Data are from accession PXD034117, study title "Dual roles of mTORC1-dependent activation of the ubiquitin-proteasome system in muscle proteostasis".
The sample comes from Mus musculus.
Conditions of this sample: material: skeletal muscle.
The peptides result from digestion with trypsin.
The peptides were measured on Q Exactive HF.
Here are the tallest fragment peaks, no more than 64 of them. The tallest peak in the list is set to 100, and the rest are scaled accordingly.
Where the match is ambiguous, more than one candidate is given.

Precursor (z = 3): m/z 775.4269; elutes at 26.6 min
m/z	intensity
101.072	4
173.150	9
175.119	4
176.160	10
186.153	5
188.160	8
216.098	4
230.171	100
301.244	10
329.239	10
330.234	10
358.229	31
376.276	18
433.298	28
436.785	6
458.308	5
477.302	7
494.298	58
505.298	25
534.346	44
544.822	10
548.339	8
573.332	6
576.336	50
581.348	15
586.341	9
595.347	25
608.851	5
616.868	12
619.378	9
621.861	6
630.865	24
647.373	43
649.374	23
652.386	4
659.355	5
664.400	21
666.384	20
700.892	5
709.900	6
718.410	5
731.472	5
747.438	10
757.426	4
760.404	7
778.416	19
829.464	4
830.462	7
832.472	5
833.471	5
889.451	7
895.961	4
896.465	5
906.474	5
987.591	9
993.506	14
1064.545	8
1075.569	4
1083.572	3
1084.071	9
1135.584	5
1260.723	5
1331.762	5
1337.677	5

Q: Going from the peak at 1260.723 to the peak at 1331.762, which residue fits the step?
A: Gap of 71.039 observed, consistent with residue mass 71.037 for alanine (A).

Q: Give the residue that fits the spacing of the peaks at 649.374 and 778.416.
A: Subtraction gives 129.042, which matches the residue mass of glutamate (E) (129.043).

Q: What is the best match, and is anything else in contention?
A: [TMT6plex]-VGK[TMT6plex]EDTTAASQEDTGK[TMT6plex] [confident, 99%]

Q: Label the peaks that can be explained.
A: y1 (376.276), y2 (433.298), y3 (534.346), y4 (649.374), y5 (778.416), y6 (906.474), y7 (993.506), y8 (1064.545), y9 (1135.584), y11 (1337.677), b1 (329.239), b4^2 (436.785), b5 (987.591), b5^2 (494.298), b6^2 (544.822), b7^2 (595.347), b8 (1260.723), b8^2 (630.865), b9 (1331.762), b9^2 (666.384), b10^2 (709.900), b13^2 (895.961), y5-H2O (760.404), y6-NH3 (889.451), b7-H2O^2 (586.341), b8-H2O^2 (621.861), b10-H2O^2 (700.892), a1 (301.244), SQ internal (216.098), GK[TMT6plex]ED internal (659.355), imm. Q (101.072), intact tag (230.171), b13^2 iso1 (896.465)

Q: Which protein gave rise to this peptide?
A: Smoothelin-like protein 1 (Smtnl1, Q99LM3), residues 100 to 115.

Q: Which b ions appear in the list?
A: b1, b4, b5, b6, b7, b8, b9, b10 and b13.